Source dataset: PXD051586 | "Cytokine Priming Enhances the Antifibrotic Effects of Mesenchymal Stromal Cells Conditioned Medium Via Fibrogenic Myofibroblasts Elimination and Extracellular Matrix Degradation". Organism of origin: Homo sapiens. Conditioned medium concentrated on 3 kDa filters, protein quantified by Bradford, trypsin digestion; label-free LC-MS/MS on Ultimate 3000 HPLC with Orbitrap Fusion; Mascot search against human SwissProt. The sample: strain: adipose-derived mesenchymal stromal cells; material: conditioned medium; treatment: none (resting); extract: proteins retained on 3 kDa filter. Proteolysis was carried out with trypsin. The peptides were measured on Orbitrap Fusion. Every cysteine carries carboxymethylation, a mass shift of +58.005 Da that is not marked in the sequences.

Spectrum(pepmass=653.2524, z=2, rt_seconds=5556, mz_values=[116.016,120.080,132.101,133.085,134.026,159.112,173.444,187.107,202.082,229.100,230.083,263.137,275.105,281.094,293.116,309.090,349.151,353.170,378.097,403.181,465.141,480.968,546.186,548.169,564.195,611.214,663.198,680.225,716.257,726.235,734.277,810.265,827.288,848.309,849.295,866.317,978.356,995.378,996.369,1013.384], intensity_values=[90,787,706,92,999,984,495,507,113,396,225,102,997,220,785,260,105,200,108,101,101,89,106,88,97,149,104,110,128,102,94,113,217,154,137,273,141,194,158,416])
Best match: SVTDCTSNFCL (confidence 99%)
PTMs: only the fixed ones | Precursor error: +0.1 ppm | Intensity explained: 63% | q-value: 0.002 | Source protein: Serotransferrin (TF, Q29443) | Residues: 637-647 | Organism: Bos taurus | Measured neutral mass: 1304.490 Da | Peptide ends: one end was not made by the enzyme | Residues whose order the peaks leave open: S1-V2, T3-D4, T6-N8
Annotation: y1 (132.10), y2 (293.12), b2 (187.11), b4 (403.18), b5 (564.20), b8 (866.32), b9 (1013.38), y2-H2O (275.11), b5-H2O (546.19), b8-H2O (848.31), b8-NH3 (849.30), b9-H2O (995.38), a2 (159.11), int(SN) (202.08), int(FC-CO) (281.09), int(FC) (309.09), int(SNF) (349.15), int(TDC) (378.10), immonium F (120.08)